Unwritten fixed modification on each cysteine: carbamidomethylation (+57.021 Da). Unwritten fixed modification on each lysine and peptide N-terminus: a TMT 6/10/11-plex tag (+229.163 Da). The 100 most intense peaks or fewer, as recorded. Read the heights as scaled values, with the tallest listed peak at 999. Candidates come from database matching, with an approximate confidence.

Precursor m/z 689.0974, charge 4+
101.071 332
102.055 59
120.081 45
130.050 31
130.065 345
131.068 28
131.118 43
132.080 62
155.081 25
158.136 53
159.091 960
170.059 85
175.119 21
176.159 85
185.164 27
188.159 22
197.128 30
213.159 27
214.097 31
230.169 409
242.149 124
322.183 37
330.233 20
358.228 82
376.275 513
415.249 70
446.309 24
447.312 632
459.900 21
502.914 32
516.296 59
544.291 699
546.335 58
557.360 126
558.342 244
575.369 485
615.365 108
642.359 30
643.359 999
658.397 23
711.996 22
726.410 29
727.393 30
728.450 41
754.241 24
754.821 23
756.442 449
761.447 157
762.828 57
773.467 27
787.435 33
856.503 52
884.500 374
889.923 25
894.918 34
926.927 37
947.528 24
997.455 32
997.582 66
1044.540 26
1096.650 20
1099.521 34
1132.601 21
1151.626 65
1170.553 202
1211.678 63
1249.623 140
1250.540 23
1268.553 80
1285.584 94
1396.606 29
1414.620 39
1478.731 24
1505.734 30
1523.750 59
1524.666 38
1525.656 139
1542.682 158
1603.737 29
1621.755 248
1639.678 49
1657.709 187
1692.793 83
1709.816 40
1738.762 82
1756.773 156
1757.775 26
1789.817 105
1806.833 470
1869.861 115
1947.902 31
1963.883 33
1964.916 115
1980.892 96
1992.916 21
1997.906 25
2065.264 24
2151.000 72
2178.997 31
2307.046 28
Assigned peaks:
y1	376.28
y2	447.31
y3	575.37
y4	761.45
y5	947.53
y7	1132.60
y8	1285.58
y9	1414.62
y10	1542.68
y11	1657.71
y12	1756.77
y13	1869.86
y14	1997.91
b1	358.23
b2	415.25
b3	544.29
b4	643.36
b5	756.44
b6	884.50
b7	997.58
b8	1096.65
b9	1211.68
b12	1621.76
b13	1692.79
b14	1806.83
b15	1992.92
b16	2179.00
b17	2307.05
y3-18	557.36
y3-17	558.34
y6-17	1044.54
y8-17	1268.55
y9-18	1396.61
y10-18	1524.67
y10-17	1525.66
y12-18	1738.76
y13-17^2	926.93
y14-17	1980.89
b12-18	1603.74
b14-17	1789.82
a1	330.23
a3	516.30
a4	615.37
a5	728.45
a6	856.50
a15	1964.92
a16	2151.00
int. VL-28	185.16
int. VL	213.16
int. LQ	242.15
immonium Q	101.07
immonium E	102.06
immonium W	159.09
intact tag	230.17
y12 isotope	1757.78
Possible peptides:
#1 QGEVLQIVDQEDANWWQAK with a potassium ion in place of a proton (+37.956 Da) (unlocalised)	high
Taxon: Nematostella vectensis
Precursor neutral mass: 2752.360 Da

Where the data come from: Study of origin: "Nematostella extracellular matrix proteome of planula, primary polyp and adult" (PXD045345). The sample was sourced from Nematostella vectensis. The sample: material: decellularized mesoglea (extracellular matrix). The digesting enzyme was trypsin. The mass spectrometer was Q Exactive.